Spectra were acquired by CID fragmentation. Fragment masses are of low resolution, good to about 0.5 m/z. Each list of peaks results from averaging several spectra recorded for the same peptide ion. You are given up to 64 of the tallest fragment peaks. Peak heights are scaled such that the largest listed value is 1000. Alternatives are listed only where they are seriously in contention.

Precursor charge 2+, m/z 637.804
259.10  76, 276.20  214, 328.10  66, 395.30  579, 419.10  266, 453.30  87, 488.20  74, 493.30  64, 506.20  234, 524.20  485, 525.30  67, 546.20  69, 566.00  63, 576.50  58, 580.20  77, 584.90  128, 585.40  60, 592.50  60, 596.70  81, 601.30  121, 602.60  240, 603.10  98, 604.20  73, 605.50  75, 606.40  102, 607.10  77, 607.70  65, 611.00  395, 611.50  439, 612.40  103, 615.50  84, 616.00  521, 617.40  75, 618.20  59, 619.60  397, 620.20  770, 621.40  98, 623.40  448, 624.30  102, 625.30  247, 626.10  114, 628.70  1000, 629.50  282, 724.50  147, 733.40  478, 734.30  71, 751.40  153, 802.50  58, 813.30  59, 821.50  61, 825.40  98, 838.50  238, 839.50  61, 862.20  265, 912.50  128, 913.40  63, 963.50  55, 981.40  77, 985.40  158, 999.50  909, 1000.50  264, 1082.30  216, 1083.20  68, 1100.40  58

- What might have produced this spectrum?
  FQSSTLSAYDR
Estimated probability: 99%

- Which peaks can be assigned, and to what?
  {"259.10": "b2-NH3", "276.20": "b2", "453.30": "y3", "506.20": "y4-H2O", "524.20": "y4", "525.30": "y4 iso1", "611.50": "y5", "612.40": "y5 iso1", "628.70": "parent-H2O++", "724.50": "y6", "733.40": "b7-H2O", "751.40": "b7", "825.40": "y7", "912.50": "y8", "913.40": "y8 iso1", "981.40": "y9-H2O", "985.40": "b9", "999.50": "y9", "1000.50": "y9 iso1", "1100.40": "b10"}

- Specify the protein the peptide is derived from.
  AP-2 complex subunit alpha (apl3, Q9C0W7), residues 40 to 50.

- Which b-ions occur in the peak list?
  b2, b7, b9 and b10.

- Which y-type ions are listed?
  y3, y4, y5, y6, y7, y8 and y9.